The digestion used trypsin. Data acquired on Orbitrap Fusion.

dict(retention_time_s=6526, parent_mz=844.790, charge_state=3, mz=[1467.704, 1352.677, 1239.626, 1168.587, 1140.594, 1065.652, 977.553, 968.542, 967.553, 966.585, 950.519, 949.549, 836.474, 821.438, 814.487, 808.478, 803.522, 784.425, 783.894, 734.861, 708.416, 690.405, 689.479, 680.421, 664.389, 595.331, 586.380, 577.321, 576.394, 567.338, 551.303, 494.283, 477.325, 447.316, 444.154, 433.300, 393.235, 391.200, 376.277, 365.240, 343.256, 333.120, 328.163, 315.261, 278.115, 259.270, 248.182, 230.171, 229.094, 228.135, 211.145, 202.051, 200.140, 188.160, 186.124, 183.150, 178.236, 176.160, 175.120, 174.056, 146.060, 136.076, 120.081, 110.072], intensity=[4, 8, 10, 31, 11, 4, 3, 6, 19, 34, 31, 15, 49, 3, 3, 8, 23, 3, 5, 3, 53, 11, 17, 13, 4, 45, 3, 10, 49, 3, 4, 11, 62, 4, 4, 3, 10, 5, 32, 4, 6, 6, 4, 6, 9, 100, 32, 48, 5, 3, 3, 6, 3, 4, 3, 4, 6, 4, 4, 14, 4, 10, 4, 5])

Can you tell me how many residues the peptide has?
The peptide has 17 residues.

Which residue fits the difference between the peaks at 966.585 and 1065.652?
Peak-to-peak difference 99.067; matches valine (V), residue mass 99.068.

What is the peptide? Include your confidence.
#1 (tmt)-YTTIQNW(diox)ANNVYNLVTK(tmt) 0.90

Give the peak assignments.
{"477.325": "y2", "708.416": "b4", "836.474": "b5", "576.394": "y3", "230.171": "intact tag", "595.331": "b3", "966.585": "y6", "376.277": "y1", "950.519": "b6", "1168.587": "b7", "803.522": "y5", "689.479": "y4", "680.421": "a4", "690.405": "b4-H2O", "1140.594": "a7", "494.283": "b2", "1239.626": "b8", "393.235": "b1", "577.321": "b3-H2O", "136.076": "immonium Y", "278.115": "int YN", "808.478": "a5", "333.120": "int NW(diox)", "391.200": "int YNL", "229.094": "int NN", "365.240": "a1", "328.163": "int NNV", "1065.652": "y7", "1467.704": "b10", "567.338": "a3", "200.140": "int NL-CO", "228.135": "int NL"}

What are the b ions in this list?
b1, b2, b3, b4, b5, b6, b7, b8 and b10.

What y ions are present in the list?
y1, y2, y3, y4, y5, y6 and y7.